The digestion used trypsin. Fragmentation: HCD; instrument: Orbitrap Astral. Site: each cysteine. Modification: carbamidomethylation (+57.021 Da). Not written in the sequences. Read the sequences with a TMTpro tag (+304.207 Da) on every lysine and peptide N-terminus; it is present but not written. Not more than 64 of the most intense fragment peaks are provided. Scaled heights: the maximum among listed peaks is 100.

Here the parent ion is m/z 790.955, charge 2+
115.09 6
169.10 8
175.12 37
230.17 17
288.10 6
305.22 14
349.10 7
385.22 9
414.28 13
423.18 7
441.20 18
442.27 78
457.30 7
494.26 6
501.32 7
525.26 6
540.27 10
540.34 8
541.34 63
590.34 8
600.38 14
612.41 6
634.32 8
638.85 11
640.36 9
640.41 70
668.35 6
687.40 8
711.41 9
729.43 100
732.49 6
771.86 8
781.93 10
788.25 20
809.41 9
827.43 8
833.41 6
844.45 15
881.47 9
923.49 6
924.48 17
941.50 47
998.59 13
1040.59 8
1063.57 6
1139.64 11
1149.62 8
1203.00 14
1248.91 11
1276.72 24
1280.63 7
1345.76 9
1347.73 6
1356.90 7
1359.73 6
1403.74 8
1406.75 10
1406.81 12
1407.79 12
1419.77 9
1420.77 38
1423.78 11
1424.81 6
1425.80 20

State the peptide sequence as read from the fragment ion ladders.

Neutral mass 1579.895 Da (precursor m/z 790.955, 2+).

Reading the y ions from the C-terminus, with water plus a proton (19.018) as the start:
y1 175.12: +156.10 = R
y? 501.32: +326.20 = an open gap
y? 600.38: +99.06 = V
y? 729.43: +129.05 = E
y? 844.45: +115.02 = a gap consistent with D
y? 941.50: +97.05 = P
y? 1040.59: +99.09 = V
y? 1139.64: +99.05 = V
Last y ion to whole peptide (MH+): 441.26 = H with the terminal +304.21

b ladder, starting at 1.007 for a proton, read from the N-terminus:
b1 442.27: +441.26 = H with the terminal +304.21
b2 541.34: +99.07 = V
b3 640.41: +99.07 = V
b? 1406.81: +766.40 = an open gap
Taking water and the last b ion from MH+ leaves 156.08 = R

These singly charged ions give only part of the sequence: HVVP(115.02 Da)EV(326.20 Da)R.

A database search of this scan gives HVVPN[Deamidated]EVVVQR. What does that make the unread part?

115.02 Da is N[Deamidated], whose residues add up to 115.027.
326.20 Da is VVQ, whose residues add up to 326.195.
Peptide mass: 1579.901 Da (calculated).

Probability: 0.99
Identified fragments: 175.12 (y1+) | 501.32 (y4+) | 600.38 (y5+) | 729.43 (y6+) | 844.45 (y7+) | 941.50 (y8+) | 1040.59 (y9+) | 1139.64 (y10+) | 442.27 (b1+) | 541.34 (b2+) | 640.41 (b3+) | 590.34 (b8++) | 1406.81 (b10+) | 385.22 (y3-NH3+) | 711.41 (y6-H2O+) | 827.43 (y7-NH3+) | 923.49 (y8-H2O+) | 924.48 (y8-NH3+) | 1063.57 (b7-NH3+) | 414.28 (a1+) | 612.41 (a3+) | 441.20 (int. VPN[Deamidated]E) | 540.27 (int. PN[Deamidated]EVV) | 305.22 (intact tag)